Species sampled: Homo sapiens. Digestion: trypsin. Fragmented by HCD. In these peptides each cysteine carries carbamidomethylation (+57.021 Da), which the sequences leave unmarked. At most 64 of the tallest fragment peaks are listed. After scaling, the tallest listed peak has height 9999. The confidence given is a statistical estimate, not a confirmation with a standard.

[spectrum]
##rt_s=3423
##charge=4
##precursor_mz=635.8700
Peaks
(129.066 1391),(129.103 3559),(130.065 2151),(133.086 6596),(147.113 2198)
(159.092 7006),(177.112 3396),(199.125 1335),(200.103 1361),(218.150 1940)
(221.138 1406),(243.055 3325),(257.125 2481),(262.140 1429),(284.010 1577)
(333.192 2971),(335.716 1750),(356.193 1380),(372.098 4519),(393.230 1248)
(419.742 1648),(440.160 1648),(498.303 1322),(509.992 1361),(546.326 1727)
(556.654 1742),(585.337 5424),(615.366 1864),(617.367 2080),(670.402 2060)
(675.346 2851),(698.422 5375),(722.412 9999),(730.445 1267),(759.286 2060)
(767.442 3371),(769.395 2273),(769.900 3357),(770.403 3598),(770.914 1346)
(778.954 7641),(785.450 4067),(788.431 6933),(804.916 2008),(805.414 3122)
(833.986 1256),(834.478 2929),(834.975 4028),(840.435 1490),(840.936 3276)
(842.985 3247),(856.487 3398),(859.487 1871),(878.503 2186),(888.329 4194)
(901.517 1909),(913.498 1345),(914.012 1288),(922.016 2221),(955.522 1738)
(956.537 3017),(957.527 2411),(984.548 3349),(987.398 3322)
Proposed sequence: IRIDSLSAQLSQLQKQ[Deamidated]LAAKEAK
P(correct): 0.90
Also possible: IRIDSLSAQLSQLQ[Deamidated]KQLAAKEAK 0.05
The doubt is over which residue is modified.
Monoisotopic mass: 2539.4334 Da
Protein: Prelamin-A/C (LMNA, P02545)
Location: 297-319
Neutral mass: 2539.451 Da
What each peak is for the leading candidate: 129.103 y1-H2O | 147.113 y1 | 218.150 y2 | 393.230 b7 2+ | 419.742 b8-H2O 2+ | 498.303 b4 | 546.326 y5 | 585.337 b5 | 617.367 y6 | 698.422 b6 | 722.412 y13 2+ | 730.445 y7 | 767.442 b7-H2O | 778.954 y14 2+ | 785.450 b7 | 833.986 y15-H2O 2+ | 834.478 y15-NH3 2+ | 834.975 y15-NH3 2+ isotope | 842.985 y15 2+ | 856.487 b8 | 859.487 y8 | 878.503 y16 2+ | 913.498 y17-NH3 2+ | 922.016 y17 2+ | 984.548 b9